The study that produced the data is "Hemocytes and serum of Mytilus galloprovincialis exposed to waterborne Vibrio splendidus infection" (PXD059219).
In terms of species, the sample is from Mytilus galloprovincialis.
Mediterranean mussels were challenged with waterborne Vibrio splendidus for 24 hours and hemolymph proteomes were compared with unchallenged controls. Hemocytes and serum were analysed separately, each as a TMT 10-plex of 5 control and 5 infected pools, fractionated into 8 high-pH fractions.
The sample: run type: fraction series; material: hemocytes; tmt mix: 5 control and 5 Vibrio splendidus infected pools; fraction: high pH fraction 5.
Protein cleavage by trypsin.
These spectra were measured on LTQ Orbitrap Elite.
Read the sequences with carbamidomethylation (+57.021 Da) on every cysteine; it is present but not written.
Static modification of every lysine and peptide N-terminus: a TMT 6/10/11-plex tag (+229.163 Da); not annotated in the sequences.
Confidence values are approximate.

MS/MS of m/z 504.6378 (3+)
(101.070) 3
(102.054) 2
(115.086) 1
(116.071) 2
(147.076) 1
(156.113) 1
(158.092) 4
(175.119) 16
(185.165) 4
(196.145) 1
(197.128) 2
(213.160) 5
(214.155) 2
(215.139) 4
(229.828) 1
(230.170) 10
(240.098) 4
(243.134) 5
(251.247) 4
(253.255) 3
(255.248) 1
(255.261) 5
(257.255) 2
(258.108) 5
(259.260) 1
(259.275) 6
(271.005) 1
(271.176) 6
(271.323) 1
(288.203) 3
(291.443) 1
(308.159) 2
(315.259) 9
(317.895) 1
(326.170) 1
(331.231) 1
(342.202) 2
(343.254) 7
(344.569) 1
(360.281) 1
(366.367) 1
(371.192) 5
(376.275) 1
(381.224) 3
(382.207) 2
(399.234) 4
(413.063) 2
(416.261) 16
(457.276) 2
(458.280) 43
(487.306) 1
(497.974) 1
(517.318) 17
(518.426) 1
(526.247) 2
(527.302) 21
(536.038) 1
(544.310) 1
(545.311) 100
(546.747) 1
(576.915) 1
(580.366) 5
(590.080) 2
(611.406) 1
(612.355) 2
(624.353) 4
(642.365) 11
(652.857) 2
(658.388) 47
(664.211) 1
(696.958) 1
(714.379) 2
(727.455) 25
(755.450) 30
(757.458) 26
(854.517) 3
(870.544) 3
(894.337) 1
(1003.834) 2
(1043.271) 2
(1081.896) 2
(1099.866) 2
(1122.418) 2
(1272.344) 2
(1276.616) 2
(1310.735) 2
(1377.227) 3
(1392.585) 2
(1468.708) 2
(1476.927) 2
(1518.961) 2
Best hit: IDSPLVLEQLR
Probability: 99%
Alternative assignments: none close
Elemental formula: C65[13C]4H119N16[15N]O20
Monoisotopic mass: 1510.8922 Da
Matched intensity: 80%
Bonds covered: 9 of 10
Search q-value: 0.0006
From protein: Myosin heavy chain (MGAL_10B062845, A0A8B6EPW8)
Organism: Mytilus galloprovincialis
Order not fixed by the main ion series: L7-E8
Peak assignments:
b3 545.311
y5 658.388
b2 458.280
b5 755.450
y6 757.458
a5 727.455
b3-H2O 527.302
a3 517.318
y3 416.261
y1 175.119
b4 642.365
cleaved tag 230.170
a1 315.259
b1 343.254
y2-NH3 271.176
int. LEQ 371.192
int. LE 243.134
int. EQ 258.108
int. LV 213.160
y1-NH3 158.092
b4-H2O 624.353
int. EQ-H2O 240.098
int. LV-CO 185.165
y3-NH3 399.234
int. LE-CO 215.139
imm(Q) 101.070
b6 854.517
y2 288.203
y7 870.544
imm(E) 102.054
int. VLE 342.202